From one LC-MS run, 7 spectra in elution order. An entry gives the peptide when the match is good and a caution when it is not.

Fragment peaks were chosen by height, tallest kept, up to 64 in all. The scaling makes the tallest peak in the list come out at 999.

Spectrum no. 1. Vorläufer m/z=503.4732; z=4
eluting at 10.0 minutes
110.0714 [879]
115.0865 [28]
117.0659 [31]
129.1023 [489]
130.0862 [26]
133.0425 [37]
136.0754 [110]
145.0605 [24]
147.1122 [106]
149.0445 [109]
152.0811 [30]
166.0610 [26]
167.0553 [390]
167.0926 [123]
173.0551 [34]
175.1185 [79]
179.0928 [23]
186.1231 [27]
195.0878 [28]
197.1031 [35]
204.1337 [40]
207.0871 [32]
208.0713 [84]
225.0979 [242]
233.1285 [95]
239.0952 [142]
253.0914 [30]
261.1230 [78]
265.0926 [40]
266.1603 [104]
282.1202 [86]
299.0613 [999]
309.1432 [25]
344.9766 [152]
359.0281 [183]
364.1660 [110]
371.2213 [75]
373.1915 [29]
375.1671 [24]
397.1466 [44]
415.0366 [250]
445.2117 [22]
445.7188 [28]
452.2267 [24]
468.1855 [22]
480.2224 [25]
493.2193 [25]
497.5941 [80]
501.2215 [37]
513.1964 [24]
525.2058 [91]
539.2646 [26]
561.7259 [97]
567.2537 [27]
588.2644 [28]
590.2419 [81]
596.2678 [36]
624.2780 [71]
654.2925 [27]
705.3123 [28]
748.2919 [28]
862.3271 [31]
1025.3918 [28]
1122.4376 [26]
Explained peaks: [(110.07, "imm. H"), (129.10, "y1-H2O"), (130.09, "y1-NH3"), (133.04, "imm. C(cam)"), (136.08, "imm. Y"), (147.11, "y1"), (186.12, "y2-H2O"), (197.10, "a2"), (204.13, "y2"), (207.09, "b2-H2O"), (225.10, "b2"), (364.17, "y3"), (375.17, "int(PYN)"), (397.15, "b3"), (445.21, "b8++"), (501.22, "y4"), (513.20, "y8++"), (525.21, "b5"), (561.73, "y9++"), (588.26, "y5"), (596.27, "y15+++"), (624.28, "b6"), (748.29, "y6"), (862.33, "y7"), (1025.39, "y8"), (1122.44, "y9")]
Match: SHD[Carbamidomethyl]GAVHKPYNC[Carbamidomethyl]SHC[Carbamidomethyl]GK, probability 0.20; SHDGAVHK[Carbamidomethyl]PYNC[Carbamidomethyl]SHC[Carbamidomethyl]GK, probability 0.20; [Carbamidomethyl]-SHDGAVHKPYNC[Carbamidomethyl]SHC[Carbamidomethyl]GK, probability 0.15; SHDGAVH[Carbamidomethyl]KPYNC[Carbamidomethyl]SHC[Carbamidomethyl]GK, probability 0.15
The doubt is over which residue is modified.

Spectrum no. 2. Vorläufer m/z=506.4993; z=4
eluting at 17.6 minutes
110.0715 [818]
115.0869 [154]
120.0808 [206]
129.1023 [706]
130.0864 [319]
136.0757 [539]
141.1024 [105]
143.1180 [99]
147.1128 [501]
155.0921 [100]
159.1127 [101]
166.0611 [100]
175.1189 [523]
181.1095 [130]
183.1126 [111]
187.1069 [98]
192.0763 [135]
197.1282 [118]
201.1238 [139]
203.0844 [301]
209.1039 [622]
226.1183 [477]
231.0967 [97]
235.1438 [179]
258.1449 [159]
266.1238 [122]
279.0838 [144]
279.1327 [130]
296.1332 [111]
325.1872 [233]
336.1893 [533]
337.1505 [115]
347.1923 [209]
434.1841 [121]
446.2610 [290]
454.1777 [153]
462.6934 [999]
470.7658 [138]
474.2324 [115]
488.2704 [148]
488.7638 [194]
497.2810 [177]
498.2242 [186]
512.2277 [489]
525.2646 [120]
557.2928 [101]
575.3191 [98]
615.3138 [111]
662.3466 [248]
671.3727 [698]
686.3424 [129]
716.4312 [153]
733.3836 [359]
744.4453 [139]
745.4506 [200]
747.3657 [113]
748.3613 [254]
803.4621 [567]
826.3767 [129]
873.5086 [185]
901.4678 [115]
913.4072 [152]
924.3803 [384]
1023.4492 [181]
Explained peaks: [(110.07, "imm. H"), (129.10, "y1-H2O"), (130.09, "y1-NH3"), (147.11, "y1"), (258.14, "y2-H2O"), (325.19, "int(PQV)"), (336.19, "y6++"), (347.19, "y3"), (446.26, "y4"), (454.18, "b8-NH3++"), (462.69, "b8++"), (512.23, "b9++"), (525.26, "int(PQVAE)"), (557.29, "y5-NH3"), (671.37, "y6"), (901.47, "y8"), (924.38, "b8"), (1023.45, "b9")]
Match: KGH[Carbamidomethyl]EENGDVVTEPQVAEK, probability 0.10; [Carbamidomethyl]-KGHEENGDVVTEPQVAEK, probability 0.10; KGHEENGD[Carbamidomethyl]VVTEPQVAEK, probability 0.05; K[Carbamidomethyl]GHEENGDVVTEPQVAEK, probability 0.05
The doubt is over which residue is modified.

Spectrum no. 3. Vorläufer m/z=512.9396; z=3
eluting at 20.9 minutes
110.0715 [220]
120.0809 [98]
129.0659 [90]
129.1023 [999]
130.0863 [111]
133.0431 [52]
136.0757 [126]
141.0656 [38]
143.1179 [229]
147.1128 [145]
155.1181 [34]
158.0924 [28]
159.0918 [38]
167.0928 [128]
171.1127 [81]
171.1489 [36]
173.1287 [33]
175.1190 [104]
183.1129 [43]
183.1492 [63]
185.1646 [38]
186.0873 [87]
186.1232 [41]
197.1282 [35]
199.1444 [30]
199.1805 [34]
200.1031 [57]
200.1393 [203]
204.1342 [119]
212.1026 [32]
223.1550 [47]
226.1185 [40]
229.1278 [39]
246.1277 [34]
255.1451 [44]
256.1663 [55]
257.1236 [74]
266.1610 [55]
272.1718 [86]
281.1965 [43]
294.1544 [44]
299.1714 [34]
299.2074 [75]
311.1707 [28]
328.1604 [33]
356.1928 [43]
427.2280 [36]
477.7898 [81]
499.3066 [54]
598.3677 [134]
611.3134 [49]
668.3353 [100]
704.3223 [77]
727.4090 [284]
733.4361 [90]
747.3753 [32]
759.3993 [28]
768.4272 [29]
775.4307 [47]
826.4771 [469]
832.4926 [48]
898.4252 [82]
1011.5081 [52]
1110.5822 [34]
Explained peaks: [(110.07, "imm. H"), (129.07, "b2"), (129.10, "y1-H2O"), (130.09, "y1-NH3"), (147.11, "y1"), (158.09, "a3"), (186.09, "b3"), (229.13, "a4"), (257.12, "b4"), (328.16, "b5"), (427.23, "b6"), (668.34, "y5"), (898.43, "y7"), (1011.51, "y8"), (1110.58, "y9")]
Match: AGGAAVVITEPEH[Carbamidomethyl]TK, probability 0.40; AGGAAVVITE[Carbamidomethyl]PEHTK, probability 0.15; AGGAAVVITEPE[Carbamidomethyl]HTK, probability 0.15
The doubt is over which residue is modified.

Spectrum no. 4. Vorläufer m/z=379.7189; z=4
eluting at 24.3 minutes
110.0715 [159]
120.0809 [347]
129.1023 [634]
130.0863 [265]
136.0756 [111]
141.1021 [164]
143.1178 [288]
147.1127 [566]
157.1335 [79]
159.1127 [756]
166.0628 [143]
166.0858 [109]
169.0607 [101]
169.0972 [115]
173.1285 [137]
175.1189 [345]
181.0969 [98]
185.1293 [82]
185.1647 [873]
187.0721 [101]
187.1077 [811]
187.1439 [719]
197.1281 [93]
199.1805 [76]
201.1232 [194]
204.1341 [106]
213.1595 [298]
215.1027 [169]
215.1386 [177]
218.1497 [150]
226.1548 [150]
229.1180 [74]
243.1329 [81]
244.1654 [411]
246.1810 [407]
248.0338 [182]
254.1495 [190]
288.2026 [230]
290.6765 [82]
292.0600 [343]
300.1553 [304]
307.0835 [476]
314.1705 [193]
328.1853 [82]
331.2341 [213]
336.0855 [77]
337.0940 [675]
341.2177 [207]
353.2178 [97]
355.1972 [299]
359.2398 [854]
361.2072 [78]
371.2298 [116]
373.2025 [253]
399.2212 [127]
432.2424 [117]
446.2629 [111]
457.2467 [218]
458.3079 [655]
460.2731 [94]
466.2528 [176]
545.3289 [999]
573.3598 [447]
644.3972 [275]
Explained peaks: [(110.07, "imm. H"), (129.10, "y1-H2O"), (130.09, "y1-NH3"), (147.11, "y1"), (187.11, "y3++"), (226.15, "y2-H2O"), (244.17, "y2"), (328.19, "y6-NH3++"), (355.20, "y3-H2O"), (466.25, "b8++")]
Match: [Carbamidomethyl]-KPLPDHVSIVEPK, probability 0.35

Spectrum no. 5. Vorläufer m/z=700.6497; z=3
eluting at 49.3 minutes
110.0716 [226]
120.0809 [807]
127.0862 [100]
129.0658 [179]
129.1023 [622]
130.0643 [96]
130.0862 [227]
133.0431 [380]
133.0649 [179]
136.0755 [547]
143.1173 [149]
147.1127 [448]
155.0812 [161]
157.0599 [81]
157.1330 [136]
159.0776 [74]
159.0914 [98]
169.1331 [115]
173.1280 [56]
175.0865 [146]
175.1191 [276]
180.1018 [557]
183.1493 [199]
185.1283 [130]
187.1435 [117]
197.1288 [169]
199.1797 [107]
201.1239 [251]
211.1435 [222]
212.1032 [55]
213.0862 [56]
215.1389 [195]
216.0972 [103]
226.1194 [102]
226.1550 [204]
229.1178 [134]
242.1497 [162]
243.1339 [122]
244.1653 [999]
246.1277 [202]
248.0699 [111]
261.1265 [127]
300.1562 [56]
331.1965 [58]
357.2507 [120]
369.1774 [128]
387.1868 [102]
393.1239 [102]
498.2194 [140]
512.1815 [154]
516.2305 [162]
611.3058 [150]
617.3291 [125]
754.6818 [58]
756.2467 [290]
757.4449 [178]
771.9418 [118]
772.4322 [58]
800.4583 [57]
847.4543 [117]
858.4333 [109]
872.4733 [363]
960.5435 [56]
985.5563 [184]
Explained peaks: [(129.10, "y1-H2O"), (130.09, "y1-NH3"), (133.04, "a1"), (136.08, "imm. Y"), (147.11, "y1"), (226.16, "y2-H2O"), (244.17, "y2"), (248.07, "b2"), (387.19, "int(IDGT)"), (393.12, "b3-H2O"), (512.18, "b4"), (756.25, "b6"), (757.44, "y7"), (872.47, "y8"), (985.56, "y9")]
Match: C[Carbamidomethyl]SYTEDAQC[Carbamidomethyl]IDGTIE[Methyl]VPK, probability 0.25

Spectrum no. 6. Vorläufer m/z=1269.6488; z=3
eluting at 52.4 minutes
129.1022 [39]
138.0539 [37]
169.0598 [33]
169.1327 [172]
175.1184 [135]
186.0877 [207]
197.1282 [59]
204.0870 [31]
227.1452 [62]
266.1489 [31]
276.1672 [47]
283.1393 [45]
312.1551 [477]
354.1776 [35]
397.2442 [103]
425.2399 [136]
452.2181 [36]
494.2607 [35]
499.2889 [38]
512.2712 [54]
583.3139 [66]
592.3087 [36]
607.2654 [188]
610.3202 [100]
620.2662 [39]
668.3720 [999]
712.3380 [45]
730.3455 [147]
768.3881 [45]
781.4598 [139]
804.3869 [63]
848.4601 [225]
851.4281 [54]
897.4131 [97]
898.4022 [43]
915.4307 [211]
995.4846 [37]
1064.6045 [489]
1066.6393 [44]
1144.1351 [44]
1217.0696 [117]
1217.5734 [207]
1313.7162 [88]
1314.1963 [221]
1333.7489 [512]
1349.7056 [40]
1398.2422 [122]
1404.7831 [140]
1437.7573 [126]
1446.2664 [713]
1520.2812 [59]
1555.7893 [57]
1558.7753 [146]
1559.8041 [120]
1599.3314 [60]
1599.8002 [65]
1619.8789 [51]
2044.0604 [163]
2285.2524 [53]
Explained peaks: [(169.06, "b2-NH3"), (169.13, "int(PV-CO)"), (175.12, "y1"), (186.09, "b2"), (197.13, "int(PV)"), (266.15, "int(PPA)"), (283.14, "b3"), (312.16, "int(PVD)"), (397.24, "int(PSVI)"), (425.24, "int(PVDL)"), (494.26, "int(PPAVE)"), (512.27, "int(PVDLS)"), (592.31, "b6-H2O"), (610.32, "b6"), (668.37, "y6"), (768.39, "b8"), (781.46, "y7"), (851.43, "b9-CH4SO"), (897.41, "b9-H2O"), (898.40, "b9-NH3"), (915.43, "b9"), (1064.60, "y10"), (1314.20, "y25++"), (1333.75, "y13"), (1349.71, "y26++"), (1398.24, "y27++"), (1404.78, "y14"), (1437.76, "y28-H2O++"), (1520.28, "y29++"), (1555.79, "y30++"), (1599.33, "y31++"), (1619.88, "y16")]
Match: GQPVDLSAM[Oxidation]PPAPEDLKPQ[Deamidated]QASQAPTAPSVIPPAVER, probability 0.35; GQPVDLSAM[Oxidation]PPAPEDLKPQQ[Deamidated]ASQAPTAPSVIPPAVER, probability 0.35
The doubt is over which residue is modified.

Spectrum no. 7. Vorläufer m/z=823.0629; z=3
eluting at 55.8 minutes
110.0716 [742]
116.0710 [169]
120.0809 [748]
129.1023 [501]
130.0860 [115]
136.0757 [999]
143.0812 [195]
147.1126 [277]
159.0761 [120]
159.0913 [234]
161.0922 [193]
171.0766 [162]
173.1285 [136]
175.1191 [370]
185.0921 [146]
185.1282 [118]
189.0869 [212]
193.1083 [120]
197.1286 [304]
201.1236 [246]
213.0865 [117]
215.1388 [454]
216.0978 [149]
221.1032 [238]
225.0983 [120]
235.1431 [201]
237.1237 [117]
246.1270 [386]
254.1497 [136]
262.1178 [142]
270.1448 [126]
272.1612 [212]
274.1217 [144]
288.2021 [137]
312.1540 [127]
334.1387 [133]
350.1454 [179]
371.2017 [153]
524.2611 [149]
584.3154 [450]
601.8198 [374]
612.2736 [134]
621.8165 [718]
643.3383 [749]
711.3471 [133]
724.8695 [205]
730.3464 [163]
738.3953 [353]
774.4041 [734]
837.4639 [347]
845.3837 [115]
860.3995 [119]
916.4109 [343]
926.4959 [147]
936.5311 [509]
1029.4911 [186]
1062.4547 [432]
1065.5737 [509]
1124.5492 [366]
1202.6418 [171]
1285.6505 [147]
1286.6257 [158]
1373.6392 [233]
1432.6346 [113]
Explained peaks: [(110.07, "imm. H"), (120.08, "imm. F"), (129.10, "y1-H2O"), (130.09, "y1-NH3"), (147.11, "y1"), (159.09, "imm. W"), (201.12, "y2-NH3"), (215.14, "a2"), (312.15, "b3-H2O"), (845.38, "b7"), (1124.55, "y11")]
Match: ELSTD[Carbamidomethyl]IEDFVHPGHGDLSGWAK, probability 0.10; ELSTDIEDFVH[Carbamidomethyl]PGHGDLSGWAK, probability 0.10; ELSTDIE[Carbamidomethyl]DFVHPGHGDLSGWAK, probability 0.10
The doubt is over which residue is modified.

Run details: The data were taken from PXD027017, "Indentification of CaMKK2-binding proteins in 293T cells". Sample origin: Homo sapiens. Sample conditions: strain: HEK293T; material: cells; genotype: Flag empty vector; treatment: pull-down control (Flag empty vector); extract: anti-Flag immunoprecipitate. Peptides were generated by digestion with trypsin. Instrument: Q Exactive; fragmentation: HCD.